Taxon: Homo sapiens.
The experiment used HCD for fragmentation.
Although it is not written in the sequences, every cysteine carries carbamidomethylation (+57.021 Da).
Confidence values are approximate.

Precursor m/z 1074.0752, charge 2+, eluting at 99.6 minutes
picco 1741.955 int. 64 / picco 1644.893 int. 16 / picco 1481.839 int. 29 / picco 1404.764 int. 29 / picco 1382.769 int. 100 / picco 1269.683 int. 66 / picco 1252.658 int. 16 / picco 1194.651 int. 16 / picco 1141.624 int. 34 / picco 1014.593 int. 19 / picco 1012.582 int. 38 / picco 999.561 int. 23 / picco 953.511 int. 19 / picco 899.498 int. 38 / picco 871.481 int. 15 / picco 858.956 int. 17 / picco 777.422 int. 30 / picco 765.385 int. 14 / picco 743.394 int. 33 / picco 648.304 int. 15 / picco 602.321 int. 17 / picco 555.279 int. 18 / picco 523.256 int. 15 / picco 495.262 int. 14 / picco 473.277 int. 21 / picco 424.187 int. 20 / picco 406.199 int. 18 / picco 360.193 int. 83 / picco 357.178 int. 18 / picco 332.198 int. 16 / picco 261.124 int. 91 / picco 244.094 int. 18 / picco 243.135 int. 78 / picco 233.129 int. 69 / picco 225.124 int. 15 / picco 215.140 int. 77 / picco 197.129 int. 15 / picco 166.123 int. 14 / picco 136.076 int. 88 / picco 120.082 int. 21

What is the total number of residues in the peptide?
18 amino acid residues.

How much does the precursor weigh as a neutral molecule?
Mass (neutral) 2146.136 Da, computed as (m/z − 1.00728) × 2.

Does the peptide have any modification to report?
No.

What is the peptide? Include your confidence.
EIYPYVIQELRPTLNELG [99%]

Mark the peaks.
136.08 is imm. Y, 215.14 is a2, 225.12 is b2-H2O, 233.13 is internal-YP-CO, 243.14 is b2, 244.09 is internal-NE, 261.12 is internal-YP, 357.18 is internal-LNE, 360.19 is internal-PYV, 406.20 is b3, 424.19 is internal-YPY, 473.28 is internal-PYVI, 523.26 is internal-YPYV, 555.28 is internal-PTLNE, 648.30 is b5-H2O, 743.39 is y7, 765.39 is b6, 871.48 is y15^2, 899.50 is y8, 1012.58 is y9, 1141.62 is y10, 1252.66 is y11-NH3, 1269.68 is y11, 1382.77 is y12, 1404.76 is b11, 1481.84 is y13, 1644.89 is y14, 1741.96 is y15